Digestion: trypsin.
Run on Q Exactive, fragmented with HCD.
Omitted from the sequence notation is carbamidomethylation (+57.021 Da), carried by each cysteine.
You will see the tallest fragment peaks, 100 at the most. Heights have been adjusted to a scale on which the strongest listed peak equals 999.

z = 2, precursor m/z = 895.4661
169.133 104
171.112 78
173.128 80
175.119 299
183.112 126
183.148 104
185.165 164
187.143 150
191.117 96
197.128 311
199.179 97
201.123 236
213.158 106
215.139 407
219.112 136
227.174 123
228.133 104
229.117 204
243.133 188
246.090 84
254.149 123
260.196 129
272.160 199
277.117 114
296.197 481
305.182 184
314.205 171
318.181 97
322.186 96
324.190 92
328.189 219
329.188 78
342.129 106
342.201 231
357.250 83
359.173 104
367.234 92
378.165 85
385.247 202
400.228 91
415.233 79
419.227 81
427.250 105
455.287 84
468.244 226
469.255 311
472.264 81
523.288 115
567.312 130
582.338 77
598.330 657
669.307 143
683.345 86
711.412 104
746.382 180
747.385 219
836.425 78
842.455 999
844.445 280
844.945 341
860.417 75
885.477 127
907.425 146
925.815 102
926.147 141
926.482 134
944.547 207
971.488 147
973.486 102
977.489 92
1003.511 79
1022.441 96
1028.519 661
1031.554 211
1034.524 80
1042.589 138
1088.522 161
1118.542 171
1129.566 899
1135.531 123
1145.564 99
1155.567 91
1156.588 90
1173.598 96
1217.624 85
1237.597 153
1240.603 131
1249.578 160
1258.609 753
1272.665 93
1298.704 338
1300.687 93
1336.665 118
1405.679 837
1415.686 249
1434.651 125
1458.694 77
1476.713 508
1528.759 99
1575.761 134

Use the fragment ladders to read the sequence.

The precursor sits at m/z 895.4661 with charge 2+, so the neutral mass is 1788.918 Da.

Starting from water plus a proton (19.018), the y series reads from the C-terminus:
y1 175.119: +156.101 = R
y2 322.186: +147.067 = F
y3 469.255: +147.069 = F
y4 582.338: +113.083 = L/I
y6 842.455: +260.117 = possibly L/I + M(+15.99), or P + Y (order not shown)
y7 971.488: +129.033 = E
y8 1028.519: +57.031 = G
y9 1129.566: +101.047 = T
y10 1258.609: +129.043 = E
y11 1405.679: +147.070 = F
y12 1476.713: +71.034 = A
Going from the last y ion to the whole peptide (MH+): 313.21 = a stretch of undetermined residues

b series, N-terminal end first, starting from the mass of a proton (1.007):
b2 215.139: +214.132 = possibly L/I + T (order not shown)
b3 314.205: +99.066 = V
b4 385.247: +71.042 = A

Together the steps give [gap 214.132]VAFETGE[gap 260.117]LFFR, with each open stretch written as its mass. L stands for leucine or isoleucine, which have the same mass.

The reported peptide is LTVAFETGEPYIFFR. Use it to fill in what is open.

LT accounts for the 214.132 gap (calc. 214.132).
PY accounts for the 260.117 gap (calc. 260.116).
Its calculated mass is 1788.909 Da, and the precursor gives 1788.918.

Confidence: highly likely
Peaks accounted for: 175.119: y1; 322.186: y2; 469.255: y3; 582.338: y4; 842.455: y6; 971.488: y7; 1028.519: y8; 1129.566: y9; 1258.609: y10; 1405.679: y11; 1476.713: y12; 215.139: b2; 314.205: b3; 385.247: b4; 1240.603: y10-H2O; 1458.694: y12-H2O; 197.128: b2-H2O; 296.197: b3-H2O; 367.234: b4-H2O; 187.143: a2; 357.250: a4; 171.112: internal VA; 173.128: internal TV-CO; 183.112: internal TV-H2O; 191.117: internal AF-CO; 201.123: internal TV; 219.112: internal AF; 254.149: internal TVA-H2O; 272.160: internal TVA; 277.117: internal FE; 318.181: internal VAF; 378.165: internal FET; 419.227: internal TVAF